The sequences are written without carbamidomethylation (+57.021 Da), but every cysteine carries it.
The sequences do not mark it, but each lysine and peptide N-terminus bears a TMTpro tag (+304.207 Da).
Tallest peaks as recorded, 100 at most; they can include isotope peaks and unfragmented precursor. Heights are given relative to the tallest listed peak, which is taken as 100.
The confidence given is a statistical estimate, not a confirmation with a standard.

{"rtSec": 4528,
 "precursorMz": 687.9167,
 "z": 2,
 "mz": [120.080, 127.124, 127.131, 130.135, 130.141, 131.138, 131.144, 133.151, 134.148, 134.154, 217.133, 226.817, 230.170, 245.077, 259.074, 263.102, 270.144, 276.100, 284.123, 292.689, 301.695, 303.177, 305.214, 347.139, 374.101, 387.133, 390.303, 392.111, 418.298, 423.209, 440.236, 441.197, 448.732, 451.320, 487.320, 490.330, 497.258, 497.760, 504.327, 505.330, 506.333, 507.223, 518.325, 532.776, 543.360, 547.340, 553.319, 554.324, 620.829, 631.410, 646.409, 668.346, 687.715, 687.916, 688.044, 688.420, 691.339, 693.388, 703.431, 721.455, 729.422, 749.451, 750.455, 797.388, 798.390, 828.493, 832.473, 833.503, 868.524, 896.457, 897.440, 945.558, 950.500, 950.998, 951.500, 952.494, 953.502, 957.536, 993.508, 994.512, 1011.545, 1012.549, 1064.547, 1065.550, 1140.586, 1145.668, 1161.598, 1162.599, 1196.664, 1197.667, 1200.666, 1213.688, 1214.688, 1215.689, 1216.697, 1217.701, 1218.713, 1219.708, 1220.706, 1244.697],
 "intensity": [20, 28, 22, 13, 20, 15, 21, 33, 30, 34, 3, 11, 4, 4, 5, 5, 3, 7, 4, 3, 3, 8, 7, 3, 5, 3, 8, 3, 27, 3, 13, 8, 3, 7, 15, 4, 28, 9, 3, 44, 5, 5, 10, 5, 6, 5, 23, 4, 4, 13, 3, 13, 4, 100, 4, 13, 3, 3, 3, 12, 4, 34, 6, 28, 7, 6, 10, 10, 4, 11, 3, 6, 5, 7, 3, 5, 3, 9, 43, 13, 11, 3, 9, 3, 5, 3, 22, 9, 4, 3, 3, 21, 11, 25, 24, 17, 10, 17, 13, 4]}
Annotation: y5 (543.360), y7 (729.422), y8 (828.493), y9 (957.536), b1 (418.298), b2 (547.340), b3 (646.409), b4 (703.431), b5 (832.473), b6 (945.558), a1 (390.303), precursor 2+ (687.916), intact tag (305.214), reporter (127.124), reporter (127.131), reporter (130.135), reporter (130.141), reporter (131.138), reporter (131.144), reporter (133.151), reporter (134.148), reporter (134.154), precursor 2+ M+1 (688.420)
Likeliest peptide: IEVGELVGVR (high)
Molecular formula: C55[13C]7H108N14[15N]2O18
Mass error: -1.1 ppm
Share of listed intensity explained: 36%
Cleavages seen: 6 of 9
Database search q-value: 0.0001
Protein's organism: Bdellovibrio bacteriovorus
Observed mass: 1373.819 Da
Order not shown by the fragments: V7-R10
Probably co-isolated: LSPFFDEM[Oxidation]QATPAPVEDIHGAR/4 at m/z 687.85, with y3 (303.177), y4 (440.236), b2 (505.330), y5 (553.319), y6 (668.346), b4 (749.451), y7 (797.388), y8 (896.457), y9 (993.508), b6 (1011.545), y10 (1064.547), b7 (1140.586), y11 (1161.598)

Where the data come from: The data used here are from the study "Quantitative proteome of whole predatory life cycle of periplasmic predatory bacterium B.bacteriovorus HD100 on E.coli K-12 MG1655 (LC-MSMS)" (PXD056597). Organism(s): Bdellovibrio bacteriovorus HD100. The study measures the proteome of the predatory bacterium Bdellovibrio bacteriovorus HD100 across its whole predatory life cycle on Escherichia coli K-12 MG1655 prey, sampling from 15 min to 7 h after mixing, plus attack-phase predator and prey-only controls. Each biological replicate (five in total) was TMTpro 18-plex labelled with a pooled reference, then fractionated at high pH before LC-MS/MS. The protein sample was treated with trypsin for digestion. The spectra were recorded on Orbitrap Fusion Lumos.